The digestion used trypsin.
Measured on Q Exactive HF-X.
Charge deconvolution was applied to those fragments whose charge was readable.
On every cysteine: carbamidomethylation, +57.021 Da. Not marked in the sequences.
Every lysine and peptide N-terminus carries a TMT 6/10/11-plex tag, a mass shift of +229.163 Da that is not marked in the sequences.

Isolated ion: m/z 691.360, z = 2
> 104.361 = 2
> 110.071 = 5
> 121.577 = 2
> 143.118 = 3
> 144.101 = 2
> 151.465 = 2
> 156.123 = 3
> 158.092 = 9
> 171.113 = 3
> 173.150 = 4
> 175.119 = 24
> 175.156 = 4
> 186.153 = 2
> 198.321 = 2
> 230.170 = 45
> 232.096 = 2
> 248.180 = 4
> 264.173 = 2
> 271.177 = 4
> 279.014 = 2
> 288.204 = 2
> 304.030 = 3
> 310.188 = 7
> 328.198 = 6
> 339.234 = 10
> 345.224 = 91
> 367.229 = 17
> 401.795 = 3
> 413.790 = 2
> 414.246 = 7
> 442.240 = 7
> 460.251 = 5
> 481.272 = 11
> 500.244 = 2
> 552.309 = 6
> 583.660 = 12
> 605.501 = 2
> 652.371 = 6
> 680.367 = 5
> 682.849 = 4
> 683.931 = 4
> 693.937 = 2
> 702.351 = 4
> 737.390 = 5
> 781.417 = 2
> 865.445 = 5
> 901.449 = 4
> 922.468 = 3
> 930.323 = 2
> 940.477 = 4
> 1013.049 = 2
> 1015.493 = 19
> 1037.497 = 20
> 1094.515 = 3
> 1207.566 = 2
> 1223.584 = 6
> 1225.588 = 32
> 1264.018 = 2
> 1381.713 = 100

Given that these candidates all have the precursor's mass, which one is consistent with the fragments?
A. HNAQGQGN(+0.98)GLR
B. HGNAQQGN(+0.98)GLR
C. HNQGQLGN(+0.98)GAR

A = HNAQGQGN(+0.98)GLR.

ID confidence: 99%
Ions assigned: 175.119: y1, 288.204: y2, 345.224: y3, 460.251: y4, 702.351: y7, 901.449: y9, 1015.493: y10, 367.229: b1, 481.272: b2, 552.309: b3, 680.367: b4, 737.390: b5, 865.445: b6, 922.468: b7, 1037.497: b8, 1094.515: b9, 158.092: y1-NH3, 271.177: y2-NH3, 328.198: y3-NH3, 442.240: y4-H2O, 500.244: y5-NH3, 339.234: a1, 652.371: a4, 682.849: precursor-NH3 2+, 1381.713: precursor, 143.118: internal GL-CO, 171.113: internal GL, 110.071: immonium H, 230.170: tag ion